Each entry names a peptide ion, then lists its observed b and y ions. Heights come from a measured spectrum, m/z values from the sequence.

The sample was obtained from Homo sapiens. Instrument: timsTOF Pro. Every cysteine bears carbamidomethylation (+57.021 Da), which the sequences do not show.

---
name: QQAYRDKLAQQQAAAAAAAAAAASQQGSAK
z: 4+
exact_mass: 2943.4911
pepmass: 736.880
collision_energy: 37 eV
ions:
  - [257.124, 32, "b2"]
  - [424.217, 28, "y9 2+"]
  - [459.736, 56, "y10 2+"]
  - [618.321, 34, "y6"]
  - [647.326, 25, "b5"]
  - [705.353, 30, "y7"]
  - [729.876, 39, "b12 2+"]
  - [762.353, 25, "b6"]
  - [765.395, 25, "b13 2+"]
  - [776.390, 47, "y8"]
  - [800.913, 39, "b14 2+"]
  - [836.432, 51, "b15 2+"]
  - [847.427, 28, "y9"]
  - [871.943, 100, "y20 2+"]
  - [871.950, 74, "b16 2+"]
  - [907.469, 41, "b17 2+"]
  - [918.464, 34, "y10"]
  - [942.987, 59, "b18 2+"]
  - [978.506, 38, "b19 2+"]
  - [989.501, 26, "y11"]
  - [1014.024, 25, "b20 2+"]
  - [1060.538, 54, "y12"]
  - [1085.062, 26, "b22 2+"]
  - [1202.628, 14, "b10"]
  - [1273.650, 4, "y15"]
  - [1344.687, 37, "y16"]

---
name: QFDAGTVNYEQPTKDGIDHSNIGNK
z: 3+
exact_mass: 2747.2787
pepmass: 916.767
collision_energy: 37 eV
ions:
  - [462.198, 63, "b4"]
  - [719.336, 46, "b7"]
  - [748.379, 56, "y14 2+"]
  - [769.395, 46, "y7"]
  - [1015.482, 100, "y18 2+"]
  - [1144.051, 46, "y21 2+"]
  - [1237.083, 65, "y23 2+"]

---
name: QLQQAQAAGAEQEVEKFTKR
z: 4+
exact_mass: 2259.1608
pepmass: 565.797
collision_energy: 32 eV
ions:
  - [370.208, 97, "b3"]
  - [498.267, 68, "b4"]
  - [518.793, 100, "y8 2+"]
  - [551.330, 57, "y4"]
  - [569.304, 70, "b5"]
  - [582.822, 65, "y9 2+"]
  - [679.425, 60, "y5"]
  - [746.891, 90, "y13 2+"]
  - [782.410, 81, "y14 2+"]
  - [896.458, 30, "b9"]
  - [907.536, 48, "y7"]
  - [1036.579, 54, "y8"]
  - [1164.637, 57, "y9"]

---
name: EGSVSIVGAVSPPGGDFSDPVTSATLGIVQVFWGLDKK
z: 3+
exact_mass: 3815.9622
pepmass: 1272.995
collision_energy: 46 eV
ions:
  - [373.172, 13, "b4"]
  - [390.235, 39, "y3"]
  - [560.340, 35, "y5"]
  - [573.288, 53, "b6"]
  - [666.887, 44, "y11 2+"]
  - [672.356, 100, "b7"]
  - [695.398, 43, "y12 2+"]
  - [729.378, 28, "b8"]
  - [746.420, 28, "y6"]
  - [800.415, 65, "b9"]
  - [837.983, 44, "y15 2+"]
  - [881.499, 69, "y16 2+"]
  - [893.488, 32, "y7"]
  - [899.483, 75, "b10"]
  - [932.022, 81, "y17 2+"]
  - [986.515, 67, "b11"]
  - [992.556, 11, "y8"]
  - [1030.083, 27, "y19 2+"]
  - [1083.568, 11, "b12"]
  - [1120.615, 38, "y9"]
  - [1219.683, 22, "y10"]
  - [1332.767, 4, "y11"]
  - [1389.789, 22, "y12"]
  - [1409.691, 37, "b16"]
  - [1416.234, 79, "y27 2+"]
  - [1459.750, 55, "y28 2+"]
  - [1509.285, 44, "y29 2+"]
  - [1544.803, 11, "y30 2+"]

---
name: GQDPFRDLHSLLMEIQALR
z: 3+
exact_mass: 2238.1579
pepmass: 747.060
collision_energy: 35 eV
ions:
  - [359.240, 8, "y3"]
  - [487.299, 32, "y4"]
  - [533.757, 10, "b9 2+"]
  - [577.273, 100, "b10 2+"]
  - [600.383, 24, "y5"]
  - [633.815, 56, "b11 2+"]
  - [655.866, 32, "y11 2+"]
  - [690.357, 54, "b12 2+"]
  - [729.425, 39, "y6"]
  - [755.877, 36, "b13 2+"]
  - [816.363, 17, "b7"]
  - [820.398, 29, "b14 2+"]
  - [860.466, 21, "y7"]
  - [929.448, 32, "b8"]
  - [940.970, 35, "b16 2+"]
  - [973.550, 19, "y8"]
  - [1066.506, 8, "b9"]
  - [1086.634, 26, "y9"]
  - [1153.538, 17, "b10"]
  - [1173.666, 36, "y10"]

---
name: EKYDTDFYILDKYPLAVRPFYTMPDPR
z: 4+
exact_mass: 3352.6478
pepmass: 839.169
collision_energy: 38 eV
ions:
  - [272.172, 100, "y2"]
  - [421.208, 11, "b3"]
  - [484.251, 10, "y4"]
  - [531.724, 17, "b8 2+"]
  - [536.235, 8, "b4"]
  - [637.283, 9, "b5"]
  - [689.850, 5, "y11 2+"]
  - [702.322, 11, "b11 2+"]
  - [716.340, 8, "y6"]
  - [725.369, 8, "y12 2+"]
  - [752.310, 7, "b6"]
  - [766.369, 8, "b12 2+"]
  - [781.911, 13, "y13 2+"]
  - [830.437, 16, "y14 2+"]
  - [847.901, 26, "b13 2+"]
  - [879.403, 9, "y7"]
  - [896.427, 11, "b14 2+"]
  - [899.378, 5, "b7"]
  - [911.969, 8, "y15 2+"]
  - [952.969, 7, "b15 2+"]
  - [976.017, 11, "y16 2+"]
  - [988.488, 7, "b16 2+"]
  - [1033.530, 12, "y17 2+"]
  - [1062.442, 5, "b8"]
  - [1090.072, 3, "y18 2+"]
  - [1123.524, 8, "y9"]
  - [1175.526, 7, "b9"]
  - [1288.610, 6, "b10"]
  - [1370.189, 4, "b22 2+"]
  - [1403.637, 8, "b11"]
  - [1409.717, 8, "y23 2+"]
  - [1435.709, 12, "b23 2+"]

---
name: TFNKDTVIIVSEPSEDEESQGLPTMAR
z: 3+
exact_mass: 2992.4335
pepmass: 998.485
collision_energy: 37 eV
ions:
  - [363.166, 57, "b3"]
  - [491.261, 87, "b4"]
  - [516.790, 95, "b9 2+"]
  - [575.297, 75, "y5"]
  - [674.361, 96, "b12 2+"]
  - [745.403, 61, "y7"]
  - [806.404, 30, "b7"]
  - [823.870, 88, "y15 2+"]
  - [873.461, 37, "y8"]
  - [919.488, 30, "b8"]
  - [931.907, 100, "y17 2+"]
  - [981.441, 86, "y18 2+"]
  - [1017.481, 51, "b18 2+"]
  - [1032.572, 22, "b9"]
  - [1125.026, 57, "b20 2+"]
  - [1218.673, 32, "b11"]
  - [1347.715, 56, "b12"]

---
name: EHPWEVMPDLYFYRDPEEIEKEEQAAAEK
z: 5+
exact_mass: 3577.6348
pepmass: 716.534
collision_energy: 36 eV
ions:
  - [347.193, 51, "y3"]
  - [418.230, 36, "y4"]
  - [489.267, 25, "y5"]
  - [502.256, 6, "y9 2+"]
  - [679.283, 100, "b5"]
  - [746.368, 39, "y7"]
  - [778.352, 55, "b6"]
  - [800.889, 6, "y14 2+"]
  - [858.402, 87, "y15 2+"]
  - [875.411, 48, "y8"]
  - [909.392, 32, "b7"]
  - [1121.472, 33, "b9"]
  - [1132.548, 15, "y10"]
  - [1173.050, 47, "y19 2+"]
  - [1229.592, 70, "y20 2+"]
  - [1245.632, 20, "y11"]

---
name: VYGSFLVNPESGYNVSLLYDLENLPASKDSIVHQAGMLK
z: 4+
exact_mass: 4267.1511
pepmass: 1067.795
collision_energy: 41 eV
ions:
  - [407.193, 62, "b4"]
  - [519.296, 62, "y5"]
  - [554.261, 60, "b5"]
  - [667.345, 47, "b6"]
  - [766.413, 57, "b7"]
  - [784.413, 45, "y7"]
  - [791.424, 74, "y15 2+"]
  - [880.456, 46, "b8"]
  - [883.482, 60, "y8"]
  - [904.988, 50, "y17 2+"]
  - [969.509, 9, "y18 2+"]
  - [996.566, 100, "y9"]
  - [1026.051, 76, "y19 2+"]
  - [1165.096, 70, "y21 2+"]

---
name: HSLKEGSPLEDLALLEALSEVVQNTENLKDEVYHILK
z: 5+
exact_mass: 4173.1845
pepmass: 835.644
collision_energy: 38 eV
ions:
  - [510.340, 22, "y4"]
  - [539.780, 46, "b10 2+"]
  - [597.293, 37, "b11 2+"]
  - [629.364, 30, "y10 2+"]
  - [653.836, 65, "b12 2+"]
  - [673.403, 52, "y5"]
  - [689.354, 100, "b13 2+"]
  - [745.896, 73, "b14 2+"]
  - [801.430, 63, "y13 2+"]
  - [802.438, 42, "b15 2+"]
  - [836.426, 52, "b8"]
  - [858.452, 14, "y14 2+"]
  - [866.959, 73, "b16 2+"]
  - [901.514, 28, "y7"]
  - [902.478, 53, "b17 2+"]
  - [922.481, 38, "y15 2+"]
  - [972.015, 55, "y16 2+"]
  - [1021.549, 57, "y17 2+"]
  - [1078.553, 5, "b10"]
  - [1086.071, 72, "y18 2+"]
  - [1129.587, 65, "y19 2+"]
  - [1186.129, 28, "y20 2+"]
  - [1221.647, 50, "y21 2+"]
  - [1257.720, 21, "y10"]
  - [1286.169, 28, "y22 2+"]
  - [1287.177, 55, "b24 2+"]

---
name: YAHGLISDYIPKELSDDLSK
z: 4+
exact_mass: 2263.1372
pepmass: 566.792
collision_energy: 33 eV
ions:
  - [347.229, 96, "y3"]
  - [372.167, 59, "b3"]
  - [429.188, 73, "b4"]
  - [462.256, 57, "y4"]
  - [517.772, 79, "y9 2+"]
  - [542.272, 81, "b5"]
  - [566.298, 77, "y10 2+"]
  - [577.283, 25, "y5"]
  - [655.356, 25, "b6"]
  - [664.315, 77, "y6"]
  - [742.388, 51, "b7"]
  - [777.399, 46, "y7"]
  - [857.415, 100, "b8"]
  - [906.441, 58, "y8"]
  - [1020.479, 35, "b9"]
  - [1034.536, 58, "y9"]
  - [1131.589, 51, "y10"]
  - [1358.710, 9, "b12"]